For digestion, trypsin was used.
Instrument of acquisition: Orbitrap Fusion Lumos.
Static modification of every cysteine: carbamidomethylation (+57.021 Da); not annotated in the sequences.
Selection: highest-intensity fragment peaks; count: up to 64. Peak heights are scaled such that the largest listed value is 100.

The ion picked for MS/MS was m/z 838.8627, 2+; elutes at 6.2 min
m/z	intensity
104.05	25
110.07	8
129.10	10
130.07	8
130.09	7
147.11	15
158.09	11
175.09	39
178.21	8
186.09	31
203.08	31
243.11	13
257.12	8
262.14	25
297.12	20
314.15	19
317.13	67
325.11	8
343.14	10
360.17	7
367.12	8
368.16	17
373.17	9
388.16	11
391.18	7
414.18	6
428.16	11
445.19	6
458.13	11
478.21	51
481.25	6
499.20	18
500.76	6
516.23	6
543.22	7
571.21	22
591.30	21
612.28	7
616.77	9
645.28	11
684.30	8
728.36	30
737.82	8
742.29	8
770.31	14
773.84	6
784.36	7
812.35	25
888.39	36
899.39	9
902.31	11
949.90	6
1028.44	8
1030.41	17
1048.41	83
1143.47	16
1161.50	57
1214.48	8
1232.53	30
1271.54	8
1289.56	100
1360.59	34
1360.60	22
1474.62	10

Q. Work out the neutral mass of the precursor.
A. The value is 1675.711 Da, the product of (m/z − 1.00728) and 2.

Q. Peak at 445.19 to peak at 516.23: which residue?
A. The gap equals 71.04 and corresponds to alanine (A), which has a residue mass of 71.04.

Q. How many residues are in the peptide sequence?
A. Peptide length = 15 residues.

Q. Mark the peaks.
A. 147.11: y(1); 262.14: y(2); 391.18: y(3); 478.21: y(4); 591.30: y(5); 728.36: y(6); 888.39: y(7); 1048.41: y(8); 1161.50: y(9); 1232.53: y(10); 616.77: y(10) 2+; 1289.56: y(11); 645.28: y(11) 2+; 1360.60: y(12); 1474.62: y(13); 737.82: y(13) 2+; 203.08: b(2); 317.13: b(3); 388.16: b(4); 445.19: b(5); 516.23: b(6); 129.10: y(1)-H2O; 130.09: y(1)-NH3; 373.17: y(3)-H2O; 1030.41: y(8)-H2O; 1271.54: y(11)-H2O; 428.16: b(5)-NH3; 499.20: b(6)-NH3; 612.28: b(7)-NH3; 175.09: a(2); 360.17: a(4); 158.09: int. AN-CO; 186.09: int. AN; 243.11: int. NAG; 257.12: int. ANA; 314.15: int. ANAG; 458.13: int. CCH; 571.21: int. ICCH; 104.05: M immonium; 110.07: H immonium

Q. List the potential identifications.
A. MANAGAICCHLSEDK, probability 0.99

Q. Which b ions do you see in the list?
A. b2, b3, b4, b5 and b6.

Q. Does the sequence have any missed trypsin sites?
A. Missed cleavages: none.

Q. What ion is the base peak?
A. At m/z 1289.56: y(11), corresponding to the last 11 residues (GAICCHLSEDK), charge 1+.

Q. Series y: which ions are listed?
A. y1, y2, y3, y4, y5, y6, y7, y8, y9, y10, y11, y12 and y13.